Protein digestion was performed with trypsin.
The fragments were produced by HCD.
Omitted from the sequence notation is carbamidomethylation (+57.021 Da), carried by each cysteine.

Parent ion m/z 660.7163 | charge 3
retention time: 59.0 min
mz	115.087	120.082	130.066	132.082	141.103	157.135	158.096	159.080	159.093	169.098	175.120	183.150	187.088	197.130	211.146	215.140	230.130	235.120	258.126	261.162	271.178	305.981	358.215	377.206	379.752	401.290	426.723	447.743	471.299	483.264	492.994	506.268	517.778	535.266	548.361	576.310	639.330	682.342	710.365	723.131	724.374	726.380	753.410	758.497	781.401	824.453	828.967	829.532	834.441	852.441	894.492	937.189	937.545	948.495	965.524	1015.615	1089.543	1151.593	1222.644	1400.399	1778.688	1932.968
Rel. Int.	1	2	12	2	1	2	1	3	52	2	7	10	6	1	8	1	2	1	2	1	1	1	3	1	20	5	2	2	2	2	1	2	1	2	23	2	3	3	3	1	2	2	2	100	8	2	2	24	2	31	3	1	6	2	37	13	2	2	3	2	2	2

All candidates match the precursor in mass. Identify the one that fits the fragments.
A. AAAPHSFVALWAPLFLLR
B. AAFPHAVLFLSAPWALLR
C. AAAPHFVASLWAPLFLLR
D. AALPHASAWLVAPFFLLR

AAAPHSFVALWAPLFLLR, option A. Matched b and y ions per candidate: 16 for A, 2 for B, 14 for C and 3 for D.

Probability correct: 0.99
Identified fragments: 175.120 = y1; 401.290 = y3; 548.361 = y4; 758.497 = y6; 379.752 = y6^2+; 829.532 = y7; 1015.615 = y8; 535.266 = b6; 682.342 = b7; 781.401 = b8; 852.441 = b9; 426.723 = b9^2+; 965.524 = b10; 483.264 = b10^2+; 576.310 = b11^2+; 1222.644 = b12; 158.096 = y1-NH3; 271.178 = y2-NH3; 115.087 = a2; 753.410 = a8; 141.103 = internal AP-CO; 169.098 = internal AP; 183.150 = internal PL-CO; 211.146 = internal PL; 230.130 = internal WA-CO; 235.120 = internal PH; 258.126 = internal WA; 261.162 = internal LF; 358.215 = internal PLF; 471.299 = internal PLFL; 639.330 = internal PHSFVA; 120.082 = imm F; 159.093 = imm W